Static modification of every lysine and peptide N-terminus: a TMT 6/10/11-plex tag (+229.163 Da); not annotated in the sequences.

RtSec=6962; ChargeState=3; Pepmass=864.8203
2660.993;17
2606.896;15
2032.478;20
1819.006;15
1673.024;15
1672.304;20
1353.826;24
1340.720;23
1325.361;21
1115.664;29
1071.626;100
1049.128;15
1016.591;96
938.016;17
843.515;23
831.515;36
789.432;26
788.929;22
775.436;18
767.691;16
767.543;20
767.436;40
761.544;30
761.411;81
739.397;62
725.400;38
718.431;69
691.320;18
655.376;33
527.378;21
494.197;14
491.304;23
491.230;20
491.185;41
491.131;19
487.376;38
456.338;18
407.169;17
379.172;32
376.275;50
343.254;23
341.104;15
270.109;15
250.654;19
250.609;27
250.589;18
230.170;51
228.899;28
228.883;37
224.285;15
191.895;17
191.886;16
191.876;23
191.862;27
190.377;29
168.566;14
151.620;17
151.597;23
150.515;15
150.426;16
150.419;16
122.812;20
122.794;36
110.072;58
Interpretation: IIAGTGTIDPDGHVGQIGGIDK - firm
Calculated mass: 2591.4325 Da; Explained intensity: 49%; Precursor neutral mass: 2591.439 Da
Annotation: {"y1": 376.275, "y2": 491.304, "y5": 718.431, "y6": 831.515, "y8": 1016.591, "y9": 1115.664, "y11^2": 655.376, "y13^2": 761.411, "b1": 343.254, "b2": 456.338, "b3": 527.378, "b7": 843.515, "b9": 1071.626, "b12": 1340.720, "b13^2": 739.397, "b14^2": 788.929, "b17^2": 938.016, "internal PDG": 270.109, "internal PDGH": 407.169, "H immonium": 110.072, "intact tag": 230.170, "b14^2 isotope": 789.432}

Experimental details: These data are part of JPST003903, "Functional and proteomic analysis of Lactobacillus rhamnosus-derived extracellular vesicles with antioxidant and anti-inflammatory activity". Species: Lacticaseibacillus rhamnosus. The sample: strain: BS-Pro-8 (KCTC 15876BP); material: bacterial vesicles (extracellular vesicles and cell-derived vesicles, pooled); method: TMT 6-plex, nano-LC C18, Orbitrap Exploris 480; tmt channels: extracellular vesicles and cell-derived vesicles. Enzyme: trypsin. Tandem mass spectra were obtained by HCD.